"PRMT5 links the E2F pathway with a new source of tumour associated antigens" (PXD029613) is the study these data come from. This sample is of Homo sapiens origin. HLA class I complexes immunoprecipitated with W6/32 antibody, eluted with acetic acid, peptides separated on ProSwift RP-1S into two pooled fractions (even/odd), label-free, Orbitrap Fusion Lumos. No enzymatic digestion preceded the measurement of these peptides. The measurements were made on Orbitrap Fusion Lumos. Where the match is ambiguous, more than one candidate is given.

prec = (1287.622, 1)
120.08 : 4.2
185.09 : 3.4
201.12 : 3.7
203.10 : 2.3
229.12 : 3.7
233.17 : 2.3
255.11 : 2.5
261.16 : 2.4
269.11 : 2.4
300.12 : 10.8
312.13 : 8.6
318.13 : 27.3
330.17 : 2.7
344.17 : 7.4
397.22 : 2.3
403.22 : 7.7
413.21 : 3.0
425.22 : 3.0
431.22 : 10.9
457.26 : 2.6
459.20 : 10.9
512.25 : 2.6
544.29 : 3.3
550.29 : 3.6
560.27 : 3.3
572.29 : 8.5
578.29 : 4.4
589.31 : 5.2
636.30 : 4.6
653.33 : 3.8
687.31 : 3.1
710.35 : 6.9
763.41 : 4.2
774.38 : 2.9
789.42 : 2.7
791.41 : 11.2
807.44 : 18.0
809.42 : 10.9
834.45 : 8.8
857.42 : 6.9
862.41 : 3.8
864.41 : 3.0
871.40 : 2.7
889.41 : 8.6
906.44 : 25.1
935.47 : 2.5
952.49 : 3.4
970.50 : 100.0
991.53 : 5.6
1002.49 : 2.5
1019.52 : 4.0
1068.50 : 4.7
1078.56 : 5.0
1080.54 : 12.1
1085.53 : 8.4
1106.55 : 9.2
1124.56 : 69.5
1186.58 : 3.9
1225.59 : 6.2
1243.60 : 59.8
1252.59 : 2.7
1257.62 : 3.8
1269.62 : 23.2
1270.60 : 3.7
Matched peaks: 269.11 (y2+); 653.33 (y5+); 710.35 (y6+); 857.42 (y7+); 970.50 (y8+); 1085.53 (y9+); 1186.58 (y10+); 203.10 (b2+); 318.13 (b3+); 431.22 (b4+); 578.29 (b5+); 791.41 (b7+); 906.44 (b8+); 1019.52 (b9+); 1106.55 (b10+); 636.30 (y5-NH3+); 952.49 (y8-H2O+); 1068.50 (y9-NH3+); 560.27 (b5-H2O+); 774.38 (b7-NH3+); 889.41 (b8-NH3+); 1002.49 (b9-NH3+); 403.22 (a4+); 550.29 (a5+); 763.41 (a7+); 991.53 (a9+); 1078.56 (a10+); 1269.62 (prec-H2O+); 1270.60 (prec-NH3+); 201.12 (internal-LS); 229.12 (internal-DL); 233.17 (internal-LF-CO); 261.16 (internal-LF); 330.17 (internal-TDL); 120.08 (F immonium)
Peptide call: TTDLFGRDLSY
Match confidence: 99%
Formula: C57H86N14O20
Calculated monoisotopic mass: 1286.6143 Da
Matched intensity: 54%
Cleavages seen: 10 of 10
Organism: Homo sapiens
Residues whose order the peaks leave open: none